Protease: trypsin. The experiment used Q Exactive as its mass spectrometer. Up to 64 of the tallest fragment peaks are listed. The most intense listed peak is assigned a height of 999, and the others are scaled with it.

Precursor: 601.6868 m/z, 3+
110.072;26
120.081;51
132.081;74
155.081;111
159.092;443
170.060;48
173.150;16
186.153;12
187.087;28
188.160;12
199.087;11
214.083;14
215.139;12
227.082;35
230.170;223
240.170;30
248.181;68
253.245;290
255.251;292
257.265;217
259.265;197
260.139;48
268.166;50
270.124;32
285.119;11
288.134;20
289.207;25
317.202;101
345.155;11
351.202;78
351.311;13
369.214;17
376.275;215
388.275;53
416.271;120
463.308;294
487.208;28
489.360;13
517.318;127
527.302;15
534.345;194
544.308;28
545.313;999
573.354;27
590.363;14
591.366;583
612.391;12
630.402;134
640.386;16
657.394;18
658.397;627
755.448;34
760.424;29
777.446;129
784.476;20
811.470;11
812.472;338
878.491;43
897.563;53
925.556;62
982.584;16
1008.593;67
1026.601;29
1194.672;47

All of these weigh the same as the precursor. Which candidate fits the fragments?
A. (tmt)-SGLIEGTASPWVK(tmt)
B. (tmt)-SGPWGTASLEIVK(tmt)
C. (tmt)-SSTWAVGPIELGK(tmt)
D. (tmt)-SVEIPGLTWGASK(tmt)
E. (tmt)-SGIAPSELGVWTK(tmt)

Candidate D, (tmt)-SVEIPGLTWGASK(tmt). Totals of matched b and y ions: 2 for A, 2 for B, 2 for C, 14 for D and 2 for E.

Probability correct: 99%
Ion assignments: 376.275 (y1), 463.308 (y2), 534.345 (y3), 591.366 (y4), 777.446 (y5), 878.491 (y6), 317.202 (b1), 416.271 (b2), 545.313 (b3), 658.397 (b4), 755.448 (b5), 812.472 (b6), 925.556 (b7), 1026.601 (b8), 573.354 (y4-H2O), 760.424 (y5-NH3), 527.302 (b3-H2O), 640.386 (b4-H2O), 1008.593 (b8-H2O), 1194.672 (b9-H2O), 289.207 (a1), 388.275 (a2), 517.318 (a3), 630.402 (a4), 784.476 (a6), 897.563 (a7), 155.081 (int(PG)), 215.139 (int(LT)), 260.139 (int(TW-CO)), 268.166 (int(IPG)), 270.124 (int(TW-H2O)), 288.134 (int(TW)), 345.155 (int(TWG)), 369.214 (int(PGLT)), 159.092 (immonium W), 230.170 (whole tag)